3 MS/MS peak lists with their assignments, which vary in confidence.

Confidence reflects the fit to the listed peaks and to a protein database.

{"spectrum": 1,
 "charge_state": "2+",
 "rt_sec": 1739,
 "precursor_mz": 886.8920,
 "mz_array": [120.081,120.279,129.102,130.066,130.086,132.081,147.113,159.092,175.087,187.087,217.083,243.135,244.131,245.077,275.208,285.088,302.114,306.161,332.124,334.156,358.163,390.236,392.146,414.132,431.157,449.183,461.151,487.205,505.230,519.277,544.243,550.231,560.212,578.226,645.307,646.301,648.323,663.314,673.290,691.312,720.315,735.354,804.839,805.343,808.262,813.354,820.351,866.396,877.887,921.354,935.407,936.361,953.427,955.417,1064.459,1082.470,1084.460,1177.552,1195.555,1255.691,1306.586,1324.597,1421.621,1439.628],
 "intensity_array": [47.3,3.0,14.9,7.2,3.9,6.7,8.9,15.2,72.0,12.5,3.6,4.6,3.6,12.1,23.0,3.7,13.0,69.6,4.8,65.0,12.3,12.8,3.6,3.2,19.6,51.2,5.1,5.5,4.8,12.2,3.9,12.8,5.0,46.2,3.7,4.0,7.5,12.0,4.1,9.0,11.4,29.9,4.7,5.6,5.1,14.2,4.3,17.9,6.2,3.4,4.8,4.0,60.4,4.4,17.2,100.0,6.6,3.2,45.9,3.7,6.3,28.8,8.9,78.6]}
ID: FWDEIESMSEEDKK - 99%
Mods: none
Chemical formula: C77H113N17O29S
Cleavages seen: 13 of 13
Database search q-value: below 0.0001
Taxon: Methanococcus maripaludis
Matched peaks:
ion	m/z
y1 +K	147.113
y2 +K	275.208
y3 +D	390.236
y4 +E	519.277
y5 +E	648.323
y6 +S	735.354
y7 +M	866.396
y8 +S	953.427
y9 +E	1082.470
y10 +I	1195.555
y11 +E	1324.597
y12 +D	1439.628
y12++	720.315
y13++ +W	813.354
b2 +FW	334.156
b3 +D	449.183
b4 +E	578.226
b5 +I	691.312
b6 +E	820.351
y1-H2O	129.102
y1-NH3	130.086
y9-H2O	1064.459
y10-H2O	1177.552
y11-H2O	1306.586
y12-H2O	1421.621
b4-H2O	560.212
b13-H2O++	804.839
a2	306.161
a4	550.231
a5	663.314
parent-H2O++	877.887
internal-ES	217.083
internal-EI	243.135
internal-DK	244.131
internal-DE	245.077
internal-WD	302.114
internal-DEI	358.163
internal-WDE	431.157
internal-SEED	461.151
internal-DEIE	487.205
internal-WDEI	544.243
imm. F	120.081
imm. W	159.092
b13-H2O++ isotope	805.343

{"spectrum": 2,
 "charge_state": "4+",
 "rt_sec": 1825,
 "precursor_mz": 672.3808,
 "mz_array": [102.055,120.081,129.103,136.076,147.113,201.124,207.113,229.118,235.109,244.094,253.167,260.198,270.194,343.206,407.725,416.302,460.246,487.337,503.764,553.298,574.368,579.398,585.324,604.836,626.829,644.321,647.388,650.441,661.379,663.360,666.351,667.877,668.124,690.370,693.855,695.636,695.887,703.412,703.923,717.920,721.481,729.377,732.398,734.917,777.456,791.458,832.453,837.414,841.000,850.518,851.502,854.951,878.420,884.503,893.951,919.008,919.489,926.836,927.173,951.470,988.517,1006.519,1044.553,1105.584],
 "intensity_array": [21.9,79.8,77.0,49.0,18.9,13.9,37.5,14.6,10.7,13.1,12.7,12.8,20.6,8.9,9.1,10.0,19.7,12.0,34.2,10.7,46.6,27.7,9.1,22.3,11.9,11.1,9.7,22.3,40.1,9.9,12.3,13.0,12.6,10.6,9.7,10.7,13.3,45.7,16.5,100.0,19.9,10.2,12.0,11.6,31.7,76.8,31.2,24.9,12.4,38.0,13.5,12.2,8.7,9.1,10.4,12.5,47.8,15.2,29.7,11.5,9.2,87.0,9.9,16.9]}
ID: LRPLVAAEKDDLLFVSSEESAIRK - 99%
Mods: none
Chemical formula: C119H200N32O38
Cleavages seen: 18 of 23
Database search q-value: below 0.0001
Taxon: Methanococcus maripaludis
Matched peaks:
ion	m/z
y1 +K	147.113
y3 +IR	416.302
y4 +A	487.337
y5 +S	574.368
y6 +E	703.412
y7 +E	832.453
y8 +S	919.489
y8++	460.246
y9 +S	1006.519
y9++	503.764
y10 +V	1105.584
y10++	553.298
y11++ +F	626.829
y15++	854.951
b2 +LR	270.194
b5 +PLV	579.398
b6 +A	650.441
b7 +A	721.481
b8 +E	850.518
b11++ +KDD	604.836
b12++ +L	661.379
b13++ +L	717.920
b14++ +F	791.458
b15++ +V	841.000
b16++ +S	884.503
y1-H2O	129.103
y6-H2O++	343.206
y7-H2O++	407.725
y9-H2O	988.517
b2-NH3	253.167
b17-H2O++	919.008
parent-H2O++++	667.877
parent-NH3++++	668.124
internal-DL-CO	201.124
internal-DL	229.118
imm. E	102.055
imm. F	120.081

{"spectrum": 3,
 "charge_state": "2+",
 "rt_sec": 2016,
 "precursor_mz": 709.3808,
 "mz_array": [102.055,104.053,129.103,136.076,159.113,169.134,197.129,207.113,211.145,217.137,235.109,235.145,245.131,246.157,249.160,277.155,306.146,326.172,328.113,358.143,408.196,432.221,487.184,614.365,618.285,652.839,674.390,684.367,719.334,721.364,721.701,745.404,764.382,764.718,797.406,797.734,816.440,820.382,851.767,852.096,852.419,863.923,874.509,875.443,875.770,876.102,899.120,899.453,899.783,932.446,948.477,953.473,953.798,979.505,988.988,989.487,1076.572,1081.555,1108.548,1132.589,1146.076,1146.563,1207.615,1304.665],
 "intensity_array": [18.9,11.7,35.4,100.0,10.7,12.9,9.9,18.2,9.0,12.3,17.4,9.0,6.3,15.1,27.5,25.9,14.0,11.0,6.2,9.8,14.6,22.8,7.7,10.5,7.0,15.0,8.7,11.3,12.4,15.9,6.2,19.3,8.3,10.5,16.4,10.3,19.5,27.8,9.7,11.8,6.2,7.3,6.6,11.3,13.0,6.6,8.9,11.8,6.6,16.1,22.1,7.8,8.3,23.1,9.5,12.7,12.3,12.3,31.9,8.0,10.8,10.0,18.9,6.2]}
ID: IPVEYAMSALAPR - 50%; alternatively LPVEYAMSALAPR - 50%
Matched peaks under the best match:
ion	m/z
y6	614.365
y7 +M	745.404
y8 +A	816.440
y9 +Y	979.505
y10 +E	1108.548
y11 +V	1207.615
y12 +P	1304.665
y12++	652.839
b2 +IP	211.145
internal-PVE	326.172
imm. E	102.055
imm. M	104.053
imm. Y	136.076

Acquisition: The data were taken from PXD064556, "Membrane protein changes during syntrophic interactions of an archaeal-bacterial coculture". Species listed for the study: Nitratidesulfovibrio vulgaris str. Hildenborough and Methanococcus maripaludis S2. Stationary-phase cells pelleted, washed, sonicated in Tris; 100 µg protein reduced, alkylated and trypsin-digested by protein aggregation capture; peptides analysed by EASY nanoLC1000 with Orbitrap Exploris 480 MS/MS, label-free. The sample: treatment: monoculture; material: whole cells; medium: CCMA medium, anaerobic, 37 °C; time: stationary phase. Proteolysis: trypsin. Acquisition: HCD on Orbitrap Exploris 480.